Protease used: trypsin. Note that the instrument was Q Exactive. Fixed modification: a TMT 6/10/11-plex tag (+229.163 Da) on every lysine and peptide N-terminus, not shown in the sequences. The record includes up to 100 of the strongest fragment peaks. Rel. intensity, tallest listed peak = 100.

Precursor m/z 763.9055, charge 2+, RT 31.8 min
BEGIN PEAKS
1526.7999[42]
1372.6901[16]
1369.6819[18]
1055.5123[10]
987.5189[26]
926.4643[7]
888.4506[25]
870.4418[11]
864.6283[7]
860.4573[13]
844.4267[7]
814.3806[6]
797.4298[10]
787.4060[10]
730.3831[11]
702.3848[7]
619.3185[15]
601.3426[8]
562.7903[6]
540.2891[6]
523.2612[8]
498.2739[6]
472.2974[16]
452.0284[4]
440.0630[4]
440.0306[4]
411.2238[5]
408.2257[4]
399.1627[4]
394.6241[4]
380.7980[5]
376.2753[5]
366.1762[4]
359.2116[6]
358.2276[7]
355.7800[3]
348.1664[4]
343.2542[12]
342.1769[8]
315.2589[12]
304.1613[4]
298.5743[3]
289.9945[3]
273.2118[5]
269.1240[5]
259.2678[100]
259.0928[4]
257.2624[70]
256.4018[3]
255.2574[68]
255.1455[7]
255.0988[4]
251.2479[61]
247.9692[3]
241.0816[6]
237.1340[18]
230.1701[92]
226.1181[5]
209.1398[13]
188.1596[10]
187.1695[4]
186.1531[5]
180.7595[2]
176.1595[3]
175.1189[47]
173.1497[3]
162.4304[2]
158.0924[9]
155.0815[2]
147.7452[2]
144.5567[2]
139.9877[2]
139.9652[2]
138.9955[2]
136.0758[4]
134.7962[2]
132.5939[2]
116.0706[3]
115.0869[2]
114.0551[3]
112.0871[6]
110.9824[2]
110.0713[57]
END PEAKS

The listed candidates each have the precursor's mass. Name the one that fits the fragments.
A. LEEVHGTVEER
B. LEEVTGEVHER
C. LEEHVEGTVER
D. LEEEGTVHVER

Select D (LEEEGTVHVER). Compare the matched b and y ions: 8 for A, 9 for B, 8 for C and 14 for D.

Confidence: almost certain, 99%
Fragment ions:
  110.0713 imm(H)
  112.0871 imm(R-NH3)
  158.0924 y1-NH3
  175.1189 y1
  230.1701 intact tag
  304.1613 y2
  315.2589 a1
  343.2542 b1
  348.1664 internal HVE-H2O
  366.1762 internal HVE
  472.2974 b2
  523.2612 y4-NH3
  540.2891 y4
  562.7903 b8++
  601.3426 b3
  702.3848 a4
  730.3831 b4
  787.4060 b5
  797.4298 y7
  860.4573 a6
  870.4418 b6-H2O
  888.4506 b6
  926.4643 y8
  987.5189 b7
  1055.5123 y9
  1526.7999 p